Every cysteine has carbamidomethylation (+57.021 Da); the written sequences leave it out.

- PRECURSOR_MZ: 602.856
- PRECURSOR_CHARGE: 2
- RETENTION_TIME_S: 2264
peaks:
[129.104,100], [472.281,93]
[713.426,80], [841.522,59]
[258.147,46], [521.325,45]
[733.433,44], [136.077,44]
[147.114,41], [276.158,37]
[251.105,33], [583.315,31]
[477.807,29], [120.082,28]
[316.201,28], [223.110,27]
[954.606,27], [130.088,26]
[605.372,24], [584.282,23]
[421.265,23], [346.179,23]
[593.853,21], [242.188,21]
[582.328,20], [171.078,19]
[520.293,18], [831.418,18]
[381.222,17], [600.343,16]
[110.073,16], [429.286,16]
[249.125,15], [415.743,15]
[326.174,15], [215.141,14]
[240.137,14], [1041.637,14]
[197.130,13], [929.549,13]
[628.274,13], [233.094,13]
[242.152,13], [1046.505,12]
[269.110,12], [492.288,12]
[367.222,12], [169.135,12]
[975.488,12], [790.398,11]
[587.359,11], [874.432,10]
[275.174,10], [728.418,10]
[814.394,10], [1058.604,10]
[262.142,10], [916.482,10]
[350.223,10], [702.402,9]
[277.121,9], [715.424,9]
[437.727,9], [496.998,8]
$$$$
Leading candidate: YSLKIQPVEK
Conf.: 99%
Chemical formula: C56H93N13O16
Theoretical neutral mass: 1203.6863 Da
Backbone bonds with an ion: 9 of 9
Residues whose order the peaks leave open: none
Peak annotations: 129.104 y1-H2O | 130.088 y1-NH3 | 136.077 imm(Y) | 147.114 y1 | 169.135 int. PV-CO | 197.130 int. PV | 223.110 a2 | 233.094 b2-H2O | 242.152 int. IQ | 242.188 int. LK | 251.105 b2 | 258.147 y2-H2O | 276.158 y2 | 326.174 int. PVE | 346.179 b3-H2O | 367.222 b6 2+ | 415.743 b7 2+ | 421.265 y7 2+ | 472.281 y4 | 477.807 y8 2+ | 492.288 b4 | 521.325 y9 2+ | 582.328 y5-H2O | 583.315 y5-NH3 | 587.359 b5-H2O | 593.853 prec-H2O 2+ | 600.343 y5 | 605.372 b5 | 713.426 y6 | 715.424 b6-H2O | 733.433 b6 | 841.522 y7 | 929.549 b8 | 954.606 y8 | 1041.637 y9 | 1058.604 b9

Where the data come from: The biological material was derived from Homo sapiens. Protease used: trypsin. Ions fragmented via HCD.